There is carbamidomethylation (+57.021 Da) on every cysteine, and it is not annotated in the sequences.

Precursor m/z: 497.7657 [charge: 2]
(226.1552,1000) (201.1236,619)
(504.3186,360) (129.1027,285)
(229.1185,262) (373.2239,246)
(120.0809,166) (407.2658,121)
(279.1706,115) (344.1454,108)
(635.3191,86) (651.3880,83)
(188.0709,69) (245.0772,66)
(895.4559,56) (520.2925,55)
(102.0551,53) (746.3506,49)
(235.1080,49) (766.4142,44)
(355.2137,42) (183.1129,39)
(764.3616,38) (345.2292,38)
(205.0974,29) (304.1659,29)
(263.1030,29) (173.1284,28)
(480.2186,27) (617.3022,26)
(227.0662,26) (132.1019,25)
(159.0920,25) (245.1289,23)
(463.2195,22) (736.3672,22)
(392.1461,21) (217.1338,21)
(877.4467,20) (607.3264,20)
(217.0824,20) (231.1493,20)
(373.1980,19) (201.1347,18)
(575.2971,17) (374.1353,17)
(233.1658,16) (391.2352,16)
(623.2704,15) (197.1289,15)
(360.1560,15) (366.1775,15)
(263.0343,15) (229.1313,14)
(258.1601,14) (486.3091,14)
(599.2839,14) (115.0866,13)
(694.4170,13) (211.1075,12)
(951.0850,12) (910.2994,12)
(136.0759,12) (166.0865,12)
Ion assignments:
102.0551  Imm-E
120.0809  Imm-F
132.1019  y1
201.1236  a2
211.1075  b2-H2O
217.0824  int. ED-CO
217.1338  int. FP-CO
226.1552  int. PK
227.0662  int. ED-H2O
229.1185  b2
235.1080  int. DF-CO
245.0772  int. ED
245.1289  int. FP
263.1030  int. DF
279.1706  y2
344.1454  b3
360.1560  int. DFP
373.2239  int. FPK
374.1353  int. EDF-H2O
392.1461  int. EDF
407.2658  y3
486.3091  y4-H2O
504.3186  y4
520.2925  int. FPKF
651.3880  y5
766.4142  y6
877.4467  y7-H2O
895.4559  y7
Matches:
1. VEDFPKFL	99%
Elemental formula: C49H71N9O13 | Mass error: -0.3 ppm | Backbone bonds with an ion: 7 of 7 | Organism: Caenorhabditis elegans | Specificity: one end was not made by the enzyme | Order taken from the database: none

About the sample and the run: In terms of species, the sample is from Caenorhabditis elegans. Conditions of this sample: strain: syp-4::ha(ie29); gfp::cosa-1(meIs8); genotype: HA-tagged SYP-4, GFP-tagged COSA-1; material: meiotic nuclei from germline; time: young adult (48 hours after L1); medium: peptone-enriched nematode growth medium with E. coli OP50; treatment: bait: anti-HA antibody (SYP-4::HA); extract: anti-HA immunoprecipitation, in-gel digestion. Enzyme used for proteolysis: chymotrypsin.